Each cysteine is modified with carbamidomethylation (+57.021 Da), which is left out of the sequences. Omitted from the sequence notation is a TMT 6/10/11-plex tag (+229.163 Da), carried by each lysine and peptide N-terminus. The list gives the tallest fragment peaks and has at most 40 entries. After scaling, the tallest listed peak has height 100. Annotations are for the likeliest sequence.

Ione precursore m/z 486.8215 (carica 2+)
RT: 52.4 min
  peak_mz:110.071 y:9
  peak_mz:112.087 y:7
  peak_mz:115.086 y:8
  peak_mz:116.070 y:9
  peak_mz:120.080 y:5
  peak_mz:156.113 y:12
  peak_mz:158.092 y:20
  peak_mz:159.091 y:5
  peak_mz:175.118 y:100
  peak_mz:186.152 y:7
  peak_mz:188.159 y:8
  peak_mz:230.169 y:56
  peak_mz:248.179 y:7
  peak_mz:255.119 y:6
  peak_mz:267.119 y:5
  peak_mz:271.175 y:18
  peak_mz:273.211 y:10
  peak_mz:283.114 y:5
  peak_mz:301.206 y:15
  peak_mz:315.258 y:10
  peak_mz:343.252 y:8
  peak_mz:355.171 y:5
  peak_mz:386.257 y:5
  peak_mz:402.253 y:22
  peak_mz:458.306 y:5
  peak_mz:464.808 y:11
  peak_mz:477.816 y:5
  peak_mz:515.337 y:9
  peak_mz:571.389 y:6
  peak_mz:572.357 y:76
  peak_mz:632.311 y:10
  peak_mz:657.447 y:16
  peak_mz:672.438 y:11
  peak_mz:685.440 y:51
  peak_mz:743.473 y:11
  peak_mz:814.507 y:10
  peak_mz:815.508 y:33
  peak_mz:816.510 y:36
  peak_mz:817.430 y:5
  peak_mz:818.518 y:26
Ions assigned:
| m/z | ion |
|---|---|
| 175.118 | y1+ |
| 572.357 | b4+ |
| 230.169 | intact tag |
| 685.440 | b5+ |
| 402.253 | b2+ |
| 158.092 | y1-NH3+ |
| 271.175 | y2-NH3+ |
| 657.447 | a5+ |
| 301.206 | b1+ |
| 672.438 | y6+ |
| 273.211 | a1+ |
| 515.337 | b3+ |
| 112.087 | Imm-R-NH3 |
| 571.389 | y5+ |
| 477.816 | parent-H2O++ |
| 458.306 | y4+ |
Possible peptides:
#1 ATIGLIR, probability 0.98
Monoisotopic mass: 971.6331 Da | Precursor error: -4.7 ppm | Matched intensity: 62% | Cleavages seen: 6 of 6 | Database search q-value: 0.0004 | Precursor neutral mass: 971.628 Da

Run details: This one is from Mus musculus. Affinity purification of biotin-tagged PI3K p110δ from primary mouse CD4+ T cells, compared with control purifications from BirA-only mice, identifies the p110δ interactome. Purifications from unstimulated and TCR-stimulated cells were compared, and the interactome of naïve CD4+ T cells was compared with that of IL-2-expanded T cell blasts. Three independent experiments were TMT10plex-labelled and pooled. Cleavage enzyme: trypsin. Acquisition details: instrument Q Exactive Plus, fragmentation HCD.